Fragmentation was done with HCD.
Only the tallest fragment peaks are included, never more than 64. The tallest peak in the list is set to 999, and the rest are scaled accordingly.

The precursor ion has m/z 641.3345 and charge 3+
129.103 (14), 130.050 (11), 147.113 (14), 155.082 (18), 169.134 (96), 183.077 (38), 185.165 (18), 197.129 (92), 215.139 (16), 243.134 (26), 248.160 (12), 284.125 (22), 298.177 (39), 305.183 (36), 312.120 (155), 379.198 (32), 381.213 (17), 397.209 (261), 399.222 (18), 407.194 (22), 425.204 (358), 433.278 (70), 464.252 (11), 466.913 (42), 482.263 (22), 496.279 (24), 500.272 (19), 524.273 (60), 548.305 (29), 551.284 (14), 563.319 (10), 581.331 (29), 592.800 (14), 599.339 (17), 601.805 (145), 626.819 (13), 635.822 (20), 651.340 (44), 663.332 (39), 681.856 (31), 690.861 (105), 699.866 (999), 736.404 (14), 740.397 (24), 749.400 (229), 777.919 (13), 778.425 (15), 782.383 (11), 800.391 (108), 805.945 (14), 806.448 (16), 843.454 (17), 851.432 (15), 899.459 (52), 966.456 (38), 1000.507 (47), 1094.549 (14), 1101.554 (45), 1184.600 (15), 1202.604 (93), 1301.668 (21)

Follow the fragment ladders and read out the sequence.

The precursor at m/z 641.3345 with charge 3+ has a neutral mass of 1920.982 Da.

Start at 19.018 (water plus a proton) and follow the y series from the C-terminus:
y1 147.113: +128.095 = K
y2 248.160: +101.047 = T
y3 305.183: +57.023 = G
y4 433.278: +128.095 = K
y5 548.305: +115.027 = D
y6 663.332: +115.027 = D
y7 800.391: +137.059 = H
y8 899.459: +99.068 = V
y9 1000.507: +101.048 = T
y10 1101.554: +101.047 = T
y11 1202.604: +101.050 = T
y12 1301.668: +99.064 = V
From the last y ion to the intact peptide (MH+): 620.32 = a gap, not read here

b series, read from the N-terminus, starting from a proton (1.007):
b? 183.077: +182.070 = a gap, not read here
b? 312.120: +129.043 = E
b? 425.204: +113.084 = L/I
b? 524.273: +99.069 = V

Between the cleavages of b 524.273 and y 1301.668, by the precursor mass: 97.06 = P

Reading, N- to C-terminus: (182.070 Da)ELVPVTTTVHDDKGTK (unresolved stretches are given as masses). L stands for leucine or isoleucine, which have the same mass.

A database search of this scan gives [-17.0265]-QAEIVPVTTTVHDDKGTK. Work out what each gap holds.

182.070: [-17.0265]-QA, 182.069 by calculation
Its calculated mass is 1920.979 Da, and the precursor gives 1920.982.

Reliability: 99%
Fragment matches:
mz,ion
129.103,y1-H2O
147.113,y1
155.082,a2
169.134,internal-VP-CO
183.077,b2
197.129,internal-VP
215.139,internal-EI-CO
243.134,internal-EI
248.160,y2
284.125,a3
298.177,internal-PVT
305.183,y3
312.120,b3
397.209,a4
399.222,internal-PVTT
407.194,b4-H2O
425.204,b4
433.278,y4
496.279,a5
500.272,internal-PVTTT
524.273,b5
548.305,y5
551.284,y10++
592.800,y11-H2O++
599.339,internal-PVTTTV
601.805,y11++
651.340,y12++
663.332,y6
690.861,y13-H2O++
699.866,y13++
740.397,y14-H2O++
749.400,y14++
782.383,y7-H2O
800.391,y7
805.945,y15++
806.448,y15++ iso1
899.459,y8
1000.507,y9
1101.554,y10
1184.600,y11-H2O
1202.604,y11
1301.668,y12